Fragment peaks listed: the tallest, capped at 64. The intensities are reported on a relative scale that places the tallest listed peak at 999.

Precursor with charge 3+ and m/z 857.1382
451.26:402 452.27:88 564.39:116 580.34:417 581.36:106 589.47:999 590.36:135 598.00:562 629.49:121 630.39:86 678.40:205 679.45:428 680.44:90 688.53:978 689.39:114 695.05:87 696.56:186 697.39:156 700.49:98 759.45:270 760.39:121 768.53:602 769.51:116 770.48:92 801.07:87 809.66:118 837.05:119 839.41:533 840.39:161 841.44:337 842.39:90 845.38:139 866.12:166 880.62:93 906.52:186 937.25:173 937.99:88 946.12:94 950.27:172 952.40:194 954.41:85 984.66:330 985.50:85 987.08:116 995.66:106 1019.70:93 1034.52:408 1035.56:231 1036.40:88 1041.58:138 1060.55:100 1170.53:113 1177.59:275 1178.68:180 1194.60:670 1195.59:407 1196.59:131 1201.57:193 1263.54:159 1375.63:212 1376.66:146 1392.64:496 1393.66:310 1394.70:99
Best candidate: [+304.2071]-VLLEFQC[+57.0215]PTPQIC[+57.0215]VEK[+304.2071] (firm, 99%)
Molecular formula: C103[13C]14H191N23[15N]4O32S2
Calculated mass: 2568.3941 Da
Error: -0.5 ppm
Bonds covered: 10 of 15
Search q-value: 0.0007
Observed mass: 2568.393 Da
Specificity: one end was not made by the enzyme
Order taken from the database: V1-E4, P8-T9, P10-Q11
Assigned peaks:
451.26,y1
452.27,y1 isotope
580.34,y2
581.36,y2 isotope
589.47,y7^2
679.45,y3
680.44,y3 isotope
688.53,y9^2
759.45,b4
760.39,b4 isotope
768.53,y10^2
809.66,b11^2
839.41,y4
840.39,y4 isotope
866.12,b12^2
906.52,b5
946.12,b13^2
952.40,y5
995.66,b14^2
1034.52,b6
1035.56,b6 isotope
1177.59,y7
1178.68,y7 isotope
1194.60,b7
1195.59,b7 isotope
1375.63,y9
1376.66,y9 isotope
1392.64,b9
1393.66,b9 isotope

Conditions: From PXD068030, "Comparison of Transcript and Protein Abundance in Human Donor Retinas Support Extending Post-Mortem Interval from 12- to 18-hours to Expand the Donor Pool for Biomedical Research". Sample species: Homo sapiens. The sample: material: retina (macular punch inferior to fovea); mixed in multiplex: post-mortem interval 12 h and 18 h, 7 donors; fraction: high pH fraction 31% acetonitrile. Proteins were proteolysed with trypsin. Instrument = Orbitrap Eclipse; fragmentation = CID. MS2 resolution: low (0.5 m/z tolerance).